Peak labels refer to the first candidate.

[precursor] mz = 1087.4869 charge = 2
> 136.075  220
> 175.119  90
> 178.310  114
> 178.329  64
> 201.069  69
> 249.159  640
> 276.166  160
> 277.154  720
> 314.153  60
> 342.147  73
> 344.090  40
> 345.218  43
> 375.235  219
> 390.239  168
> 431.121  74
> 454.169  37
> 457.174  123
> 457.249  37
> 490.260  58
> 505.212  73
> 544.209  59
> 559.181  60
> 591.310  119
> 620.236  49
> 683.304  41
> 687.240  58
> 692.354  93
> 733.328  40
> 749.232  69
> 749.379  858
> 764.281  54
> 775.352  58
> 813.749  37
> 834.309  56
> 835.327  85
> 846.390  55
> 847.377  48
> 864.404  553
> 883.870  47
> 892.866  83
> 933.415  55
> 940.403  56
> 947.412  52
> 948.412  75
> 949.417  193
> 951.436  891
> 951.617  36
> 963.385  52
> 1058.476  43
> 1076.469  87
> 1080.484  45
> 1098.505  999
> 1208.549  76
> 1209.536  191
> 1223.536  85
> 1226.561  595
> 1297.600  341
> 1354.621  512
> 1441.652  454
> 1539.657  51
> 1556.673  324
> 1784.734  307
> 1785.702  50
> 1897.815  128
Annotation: 175.119 y1 +R; 276.166 y2 +T; 375.235 y3 +V; 490.260 y4 +D; 591.310 y5 +T; 692.354 y6 +T; 749.379 y7 +G; 864.404 y8 +D; 951.436 y9 +S; 1098.505 y10 +F; 1226.561 y11 +Q; 1297.600 y12 +A; 1354.621 y13 +G; 1441.652 y14 +S; 1556.673 y15 +D; 1784.734 y16 +C(+125.05); 892.866 y16^2; 1897.815 y17 +L; 949.417 y17^2; 277.154 b2 +IY; 390.239 b3 +L; 733.328 b5 +C(+125.05)D; 948.412 b8 +SGA; 1076.469 b9 +Q; 1223.536 b10 +F; 846.390 y8-H2O; 847.377 y8-NH3; 1080.484 y10-H2O; 1208.549 y11-H2O; 1209.536 y11-NH3; 1539.657 y15-NH3; 883.870 y16-H2O^2; 940.403 y17-H2O^2; 249.159 a2; 314.153 internal LC(+125.05)-CO; 342.147 internal LC(+125.05); 344.090 internal C(+125.05)D; 431.121 internal C(+125.05)DS; 457.174 internal LC(+125.05)D; 505.212 internal YLC(+125.05); 544.209 internal LC(+125.05)DS; 620.236 internal YLC(+125.05)D; 136.075 immonium Y
Top candidate: IYLC(+125.05)DSGAQFSDGTTDVTR - high
PTMs: N-ethylmaleimide on C4 | Theoretical neutral mass: 2172.9634 Da | Mass error: -1.9 ppm | Bonds covered: 17 of 18 | Precursor neutral mass: 2172.959 Da

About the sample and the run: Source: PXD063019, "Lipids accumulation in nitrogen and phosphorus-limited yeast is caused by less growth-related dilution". Organisms in this study: Yarrowia lipolytica and Rhodotorula toruloides. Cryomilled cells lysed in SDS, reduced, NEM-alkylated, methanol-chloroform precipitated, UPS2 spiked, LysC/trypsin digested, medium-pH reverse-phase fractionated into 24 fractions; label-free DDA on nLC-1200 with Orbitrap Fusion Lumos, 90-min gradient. Proteins were subjected to digestion with trypsin. Precursor fragmentation: HCD.